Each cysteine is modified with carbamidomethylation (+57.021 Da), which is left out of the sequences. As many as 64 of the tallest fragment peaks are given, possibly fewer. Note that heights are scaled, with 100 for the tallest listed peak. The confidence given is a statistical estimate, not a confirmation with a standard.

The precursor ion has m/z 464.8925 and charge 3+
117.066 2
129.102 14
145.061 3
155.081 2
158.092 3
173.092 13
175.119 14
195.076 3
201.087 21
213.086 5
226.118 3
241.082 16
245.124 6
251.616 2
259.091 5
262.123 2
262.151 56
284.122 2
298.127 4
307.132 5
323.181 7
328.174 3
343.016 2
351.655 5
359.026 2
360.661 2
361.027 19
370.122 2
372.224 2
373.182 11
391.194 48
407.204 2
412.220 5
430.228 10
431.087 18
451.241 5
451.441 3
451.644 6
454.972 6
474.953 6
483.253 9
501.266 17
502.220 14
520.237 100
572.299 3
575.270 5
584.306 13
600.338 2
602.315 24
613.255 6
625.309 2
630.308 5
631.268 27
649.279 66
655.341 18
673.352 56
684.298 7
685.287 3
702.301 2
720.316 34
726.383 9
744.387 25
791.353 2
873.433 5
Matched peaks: 175.12 [y1 +R], 262.15 [y2 +S], 391.19 [y3 +E], 520.24 [y4 +E], 649.28 [y5 +E], 720.32 [y6 +A], 360.66 [y6^2], 791.35 [y7 +A], 575.27 [y10^2 +KET], 145.06 [b2 +GS], 372.22 [b4 +VK], 501.27 [b5 +E], 602.32 [b6 +T], 673.35 [b7 +A], 744.39 [b8 +A], 873.43 [b9 +E], 158.09 [y1-NH3], 245.12 [y2-NH3], 373.18 [y3-H2O], 502.22 [y4-H2O], 251.62 [y4-H2O^2], 631.27 [y5-H2O], 702.30 [y6-H2O], 351.66 [y6-H2O^2], 226.12 [b3-H2O], 483.25 [b5-H2O], 584.31 [b6-H2O], 655.34 [b7-H2O], 328.17 [b7-H2O^2], 726.38 [b8-H2O], 117.07 [a2], 155.08 [internal TA-H2O], 173.09 [internal TA], 201.09 [internal AE], 241.08 [internal EE-H2O], 259.09 [internal EE], 430.23 [internal KETA]
Candidate peptides:
  GSVKETAAEEESR (confident)
Mods: none | Formula: C55H93N17O25 | Monoisotopic mass: 1391.6529 Da | Share of listed intensity explained: 82% | Protein's organism: Homo sapiens | Neutral mass: 1391.656 Da

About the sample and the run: The sample material stems from Homo sapiens. Precursors were fragmented using HCD.